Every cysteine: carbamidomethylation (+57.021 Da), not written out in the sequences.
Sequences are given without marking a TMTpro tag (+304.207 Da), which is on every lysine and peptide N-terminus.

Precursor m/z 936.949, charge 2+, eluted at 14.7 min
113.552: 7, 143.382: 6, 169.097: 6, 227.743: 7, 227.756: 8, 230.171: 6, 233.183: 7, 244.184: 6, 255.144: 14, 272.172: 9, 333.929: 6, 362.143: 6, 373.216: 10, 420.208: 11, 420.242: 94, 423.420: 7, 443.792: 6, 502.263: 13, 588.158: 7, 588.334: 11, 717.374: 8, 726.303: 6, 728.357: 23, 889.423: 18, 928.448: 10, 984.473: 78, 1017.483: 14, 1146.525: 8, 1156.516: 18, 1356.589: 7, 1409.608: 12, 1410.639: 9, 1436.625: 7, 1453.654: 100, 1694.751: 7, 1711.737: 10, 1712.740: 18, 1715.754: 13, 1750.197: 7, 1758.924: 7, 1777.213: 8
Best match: DPAEGDGAQPEETPR [near certain, 99%]
Modified residues: only the fixed ones
Molecular formula: C71[13C]7H122N20[15N]2O31
Monoisotopic mass: 1871.8822 Da
Matched intensity: 68%
Bonds covered: 10 of 14
From protein: Neutral alpha-glucosidase AB (GANAB, Q14697)
Residues: 192-206
Marked peaks:
113.552: 7 n/a, 143.382: 6 n/a, 169.097: 6 internal-PA, 227.743: 7 n/a, 227.756: 8 n/a, 230.171: 6 n/a, 233.183: 7 n/a, 244.184: 6 n/a, 255.144: 14 y2-NH3, 272.172: 9 y2, 333.929: 6 n/a, 362.143: 6 n/a, 373.216: 10 y3, 420.208: 11 n/a, 420.242: 94 b1, 423.420: 7 n/a, 443.792: 6 n/a, 502.263: 13 y4, 588.158: 7 n/a, 588.334: 11 b3, 717.374: 8 b4, 726.303: 6 n/a, 728.357: 23 y6, 889.423: 18 b6, 928.448: 10 n/a, 984.473: 78 y9, 1017.483: 14 b8, 1146.525: 8 n/a, 1156.516: 18 y11, 1356.589: 7 y13, 1409.608: 12 n/a, 1410.639: 9 n/a, 1436.625: 7 y14-NH3, 1453.654: 100 y14, 1694.751: 7 n/a, 1711.737: 10 n/a, 1712.740: 18 n/a, 1715.754: 13 n/a, 1750.197: 7 n/a, 1758.924: 7 n/a, 1777.213: 8 n/a

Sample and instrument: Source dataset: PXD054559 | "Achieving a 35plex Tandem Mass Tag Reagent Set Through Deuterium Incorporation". The sample is from Homo sapiens. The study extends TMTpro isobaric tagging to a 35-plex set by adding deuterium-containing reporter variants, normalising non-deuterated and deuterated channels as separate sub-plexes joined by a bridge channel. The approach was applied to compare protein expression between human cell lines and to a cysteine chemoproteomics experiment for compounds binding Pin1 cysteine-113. Cell lysis in 8 M urea/EPPS, reduction (TCEP), alkylation (iodoacetamide), chloroform-methanol precipitation, Lys-C/trypsin digestion, TMTpro/TMTproD labelling with bridge channel, pooling, Sep-Pak desalting; Orbitrap Exploris 480 / Eclipse LC-MS/MS. Experimental condition: material: cells. Proteolysis: trypsin. Precursor fragmentation: HCD.